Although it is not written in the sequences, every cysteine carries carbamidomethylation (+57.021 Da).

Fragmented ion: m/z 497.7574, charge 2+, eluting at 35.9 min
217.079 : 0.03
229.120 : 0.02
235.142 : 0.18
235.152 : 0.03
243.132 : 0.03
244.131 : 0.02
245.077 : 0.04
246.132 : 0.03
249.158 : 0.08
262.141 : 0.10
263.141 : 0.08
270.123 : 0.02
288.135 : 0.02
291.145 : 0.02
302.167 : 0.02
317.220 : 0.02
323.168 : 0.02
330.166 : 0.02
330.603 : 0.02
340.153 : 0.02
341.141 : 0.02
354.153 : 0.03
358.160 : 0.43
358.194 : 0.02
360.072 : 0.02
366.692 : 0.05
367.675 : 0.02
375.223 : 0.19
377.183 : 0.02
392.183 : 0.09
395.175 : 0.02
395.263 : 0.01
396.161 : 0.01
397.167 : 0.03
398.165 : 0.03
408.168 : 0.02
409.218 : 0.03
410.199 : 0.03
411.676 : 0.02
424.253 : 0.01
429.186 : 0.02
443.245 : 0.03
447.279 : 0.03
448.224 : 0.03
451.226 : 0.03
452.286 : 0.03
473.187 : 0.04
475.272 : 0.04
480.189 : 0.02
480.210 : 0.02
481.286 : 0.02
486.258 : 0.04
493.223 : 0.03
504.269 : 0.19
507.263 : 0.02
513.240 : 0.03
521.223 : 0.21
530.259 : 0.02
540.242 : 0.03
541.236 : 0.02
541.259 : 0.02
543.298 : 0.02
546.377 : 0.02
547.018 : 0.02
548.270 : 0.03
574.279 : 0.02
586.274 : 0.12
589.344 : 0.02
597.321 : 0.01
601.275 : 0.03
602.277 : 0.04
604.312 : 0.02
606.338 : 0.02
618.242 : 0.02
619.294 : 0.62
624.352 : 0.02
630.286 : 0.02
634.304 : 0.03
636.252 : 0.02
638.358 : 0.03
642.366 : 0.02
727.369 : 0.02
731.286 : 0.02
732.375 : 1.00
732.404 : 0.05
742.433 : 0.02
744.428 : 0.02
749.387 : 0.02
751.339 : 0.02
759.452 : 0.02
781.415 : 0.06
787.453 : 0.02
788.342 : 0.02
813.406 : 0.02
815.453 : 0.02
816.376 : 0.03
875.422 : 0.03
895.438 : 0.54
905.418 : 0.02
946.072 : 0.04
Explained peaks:
y(2)	262.141
y(3)	375.223
y(4)	504.269
y(5)	619.294
y(6)	732.375
y(6)++	366.692
y(7)	895.438
y(7)++	448.224
b(2)	263.141
y(2)-H2O	244.131
y(3)-NH3	358.194
y(4)-H2O	486.258
y(5)-H2O	601.275
b(5)-H2O	602.277
a(2)	235.142
internal ID	229.120
internal EI	243.132
internal DE	245.077
internal IDE-H2O	340.153
internal IDE	358.160
internal YID	392.183
internal DEID	473.187
internal YIDE	521.223
Proposed sequence: VYIDEIDK, 99%
Calculated mass: 993.5019 Da | Cleavages seen: 6 of 7 | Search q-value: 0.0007 | Protein match: ATP-dependent Clp protease ATP-binding subunit ClpX (clpX, B8GX14) | Protein positions: 180-187 | Taxon: Caulobacter vibrioides | Specificity: one end was not made by the enzyme

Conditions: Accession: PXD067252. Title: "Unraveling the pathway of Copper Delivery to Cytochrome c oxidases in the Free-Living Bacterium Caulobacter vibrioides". The sample comes from Caulobacter vibrioides NA1000. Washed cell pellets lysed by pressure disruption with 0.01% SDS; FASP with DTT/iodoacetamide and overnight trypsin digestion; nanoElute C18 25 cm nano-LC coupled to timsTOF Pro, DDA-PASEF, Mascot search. Experimental condition: strain: NA1000; material: whole cells. Cleaved with trypsin. The instrument was timsTOF Pro.